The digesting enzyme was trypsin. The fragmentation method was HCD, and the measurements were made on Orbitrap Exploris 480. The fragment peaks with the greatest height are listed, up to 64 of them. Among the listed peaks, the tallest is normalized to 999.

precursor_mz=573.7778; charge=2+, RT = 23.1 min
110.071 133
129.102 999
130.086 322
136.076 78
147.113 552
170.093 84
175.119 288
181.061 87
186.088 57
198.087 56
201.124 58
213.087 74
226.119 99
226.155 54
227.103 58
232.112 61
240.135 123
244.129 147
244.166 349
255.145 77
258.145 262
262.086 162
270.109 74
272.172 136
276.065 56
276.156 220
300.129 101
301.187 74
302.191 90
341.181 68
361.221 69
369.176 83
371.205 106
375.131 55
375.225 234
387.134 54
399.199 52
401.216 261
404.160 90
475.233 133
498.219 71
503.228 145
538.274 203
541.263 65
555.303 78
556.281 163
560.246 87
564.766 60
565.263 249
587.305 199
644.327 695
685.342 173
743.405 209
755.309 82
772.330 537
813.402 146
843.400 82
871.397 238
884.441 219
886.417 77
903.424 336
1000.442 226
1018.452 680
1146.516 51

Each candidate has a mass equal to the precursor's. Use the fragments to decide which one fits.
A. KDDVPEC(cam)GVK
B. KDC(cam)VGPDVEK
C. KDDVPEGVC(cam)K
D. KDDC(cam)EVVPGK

Final answer: B, KDC(cam)VGPDVEK. b and y ions matched: 5 for A, 14 for B, 5 for C and 6 for D.

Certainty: very strong
Peaks accounted for: 147.113 [y1+] | 276.156 [y2+] | 375.225 [y3+] | 587.305 [y5+] | 644.327 [y6+] | 903.424 [y8+] | 1018.452 [y9+] | 244.129 [b2+] | 404.160 [b3+] | 503.228 [b4+] | 560.246 [b5+] | 772.330 [b7+] | 871.397 [b8+] | 1000.442 [b9+] | 129.102 [y1-H2O+] | 130.086 [y1-NH3+] | 258.145 [y2-H2O+] | 226.119 [b2-H2O+] | 227.103 [b2-NH3+] | 387.134 [b3-NH3+] | 755.309 [b7-NH3+] | 475.233 [a4+] | 843.400 [a8+] | 564.766 [parent-H2O++] | 565.263 [parent-NH3++] | 213.087 [internal PD] | 270.109 [internal GPD] | 276.065 [internal DC(cam)] | 369.176 [internal VGPD] | 375.131 [internal DC(cam)V]